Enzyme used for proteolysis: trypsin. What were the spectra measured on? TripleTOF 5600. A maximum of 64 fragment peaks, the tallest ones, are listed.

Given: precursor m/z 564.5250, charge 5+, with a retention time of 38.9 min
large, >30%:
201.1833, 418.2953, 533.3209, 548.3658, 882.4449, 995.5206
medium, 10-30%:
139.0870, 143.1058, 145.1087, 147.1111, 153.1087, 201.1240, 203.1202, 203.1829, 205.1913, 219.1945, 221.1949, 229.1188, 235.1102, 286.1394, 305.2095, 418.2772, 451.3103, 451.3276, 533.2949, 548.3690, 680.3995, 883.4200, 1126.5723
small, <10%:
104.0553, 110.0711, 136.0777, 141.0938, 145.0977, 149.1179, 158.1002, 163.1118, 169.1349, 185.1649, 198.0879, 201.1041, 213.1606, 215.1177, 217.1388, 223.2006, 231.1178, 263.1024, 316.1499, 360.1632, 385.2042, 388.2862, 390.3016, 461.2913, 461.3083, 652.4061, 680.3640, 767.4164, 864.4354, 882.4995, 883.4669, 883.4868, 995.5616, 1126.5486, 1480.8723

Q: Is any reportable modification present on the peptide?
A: Yes. What should be reported: an iTRAQ 8-plex tag on the N-terminus, an iTRAQ 8-plex tag on K15 and an iTRAQ 8-plex tag on K17.

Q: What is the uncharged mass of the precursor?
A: 2817.589 Da, found by subtracting 1.00728 from the m/z and multiplying the difference by 5.

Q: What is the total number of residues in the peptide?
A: Residues: 17.

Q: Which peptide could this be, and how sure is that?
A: [+304.2054]-IDFSDIMVLGDINTK[+304.2054]PK[+304.2054], very strong

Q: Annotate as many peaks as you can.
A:
m/z 104.0553: M immonium
m/z 286.1394: int LGD
m/z 305.2095: whole tag
m/z 316.1499: int SDI
m/z 385.2042: int VLGD
m/z 390.3016: a1
m/z 418.2953: b1
m/z 451.3103: y1
m/z 533.3209: b2
m/z 548.3690: y2
m/z 652.4061: a3
m/z 680.3995: b3
m/z 767.4164: b4
m/z 864.4354: b5-H2O
m/z 882.4449: b5
m/z 995.5206: b6
m/z 1126.5723: b7
m/z 1480.8723: y8

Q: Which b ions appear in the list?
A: b1, b2, b3, b4, b5, b6 and b7.